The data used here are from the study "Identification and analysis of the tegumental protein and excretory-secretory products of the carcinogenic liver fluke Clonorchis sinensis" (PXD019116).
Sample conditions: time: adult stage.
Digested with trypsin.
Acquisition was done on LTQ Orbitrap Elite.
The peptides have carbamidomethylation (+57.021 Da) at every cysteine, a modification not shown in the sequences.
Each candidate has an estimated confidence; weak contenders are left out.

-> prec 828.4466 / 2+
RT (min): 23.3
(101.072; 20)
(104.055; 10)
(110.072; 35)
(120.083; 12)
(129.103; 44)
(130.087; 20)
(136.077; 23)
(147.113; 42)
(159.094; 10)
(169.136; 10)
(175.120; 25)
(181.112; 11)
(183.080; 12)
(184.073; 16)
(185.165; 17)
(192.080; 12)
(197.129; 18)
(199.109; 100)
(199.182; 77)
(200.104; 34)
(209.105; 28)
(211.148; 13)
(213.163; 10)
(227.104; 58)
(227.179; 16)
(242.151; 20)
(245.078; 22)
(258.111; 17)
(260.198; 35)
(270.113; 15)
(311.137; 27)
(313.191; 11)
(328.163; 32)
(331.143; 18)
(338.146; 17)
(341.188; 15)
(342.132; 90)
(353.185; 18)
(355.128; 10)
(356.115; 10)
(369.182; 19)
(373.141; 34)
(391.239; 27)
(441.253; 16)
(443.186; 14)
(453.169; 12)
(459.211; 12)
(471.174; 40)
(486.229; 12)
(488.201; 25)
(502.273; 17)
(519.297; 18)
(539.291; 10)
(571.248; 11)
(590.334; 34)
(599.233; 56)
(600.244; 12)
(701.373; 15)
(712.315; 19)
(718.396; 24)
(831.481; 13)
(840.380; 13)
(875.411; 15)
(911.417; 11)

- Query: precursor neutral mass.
  By the relation M = (m/z − 1.00728) × 2, M is 1654.879 Da.

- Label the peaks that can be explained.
  m/z 101.07: imm(Q)
m/z 104.06: imm(M)
m/z 129.10: y1-H2O
m/z 130.09: y1-NH3
m/z 147.11: y1
m/z 199.18: a2
m/z 227.18: b2
m/z 260.20: y2
m/z 313.19: internal IQA
m/z 328.16: internal QAQ
m/z 331.14: internal AQM
m/z 342.13: internal PED
m/z 391.24: y3
m/z 471.17: internal PEDE
m/z 502.27: y4-NH3
m/z 519.30: y4
m/z 590.33: y5
m/z 599.23: internal PEDEQ
m/z 701.37: y6-NH3
m/z 712.32: internal PEDEQI
m/z 718.40: y6
m/z 831.48: y7

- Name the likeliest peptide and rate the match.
  ILPEDEQIQAQMLK [almost certain]

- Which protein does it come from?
  Cysteine protease (G5DGC9, Clonorchis sinensis), residues 225 to 238 (not unique: other genes encoding it, 5).

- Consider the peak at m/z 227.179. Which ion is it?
  The signal at m/z 227.179 corresponds to b2, namely the first 2 residues (IL), charge 1+.

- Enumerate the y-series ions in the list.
  y1, y2, y3, y4, y5, y6 and y7.

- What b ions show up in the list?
  b2.